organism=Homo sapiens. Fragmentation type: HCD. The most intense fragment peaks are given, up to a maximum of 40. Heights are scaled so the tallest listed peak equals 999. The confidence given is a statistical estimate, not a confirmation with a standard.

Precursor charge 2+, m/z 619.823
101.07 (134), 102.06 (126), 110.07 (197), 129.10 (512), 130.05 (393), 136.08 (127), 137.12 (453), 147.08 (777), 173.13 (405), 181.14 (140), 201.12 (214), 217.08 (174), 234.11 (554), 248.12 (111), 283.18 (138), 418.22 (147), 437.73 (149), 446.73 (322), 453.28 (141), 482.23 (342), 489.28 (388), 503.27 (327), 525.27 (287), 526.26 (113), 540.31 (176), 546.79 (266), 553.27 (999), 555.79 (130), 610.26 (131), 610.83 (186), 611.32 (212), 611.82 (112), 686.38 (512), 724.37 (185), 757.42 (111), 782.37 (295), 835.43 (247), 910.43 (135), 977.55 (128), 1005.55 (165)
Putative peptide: GRMHAPGKGLSQ, 99%
Calculated mass: 1237.6350 Da; Taxon: Homo sapiens; Precursor neutral mass: 1237.631 Da; Order taken from the database: G1-H4, P6-K8
Annotation:
101.07 134 immonium Q
102.06 126 ?
110.07 197 immonium H
129.10 512 ?
130.05 393 y1-NH3
136.08 127 ?
137.12 453 ?
147.08 777 y1
173.13 405 internal LS-CO
181.14 140 ?
201.12 214 internal LS
217.08 174 y2-NH3
234.11 554 y2
248.12 111 ?
283.18 138 internal PGK
418.22 147 b8 2+
437.73 149 b9-H2O 2+
446.73 322 b9 2+
453.28 141 internal PGKGL
482.23 342 b4
489.28 388 ?
503.27 327 b10 2+
525.27 287 a5
526.26 113 ?
540.31 176 internal PGKGLS
546.79 266 b11 2+
553.27 999 b5
555.79 130 ?
610.26 131 ?
610.83 186 ?
611.32 212 ?
611.82 112 ?
686.38 512 y7
724.37 185 ?
757.42 111 y8
782.37 295 ?
835.43 247 b8
910.43 135 ?
977.55 128 a10
1005.55 165 b10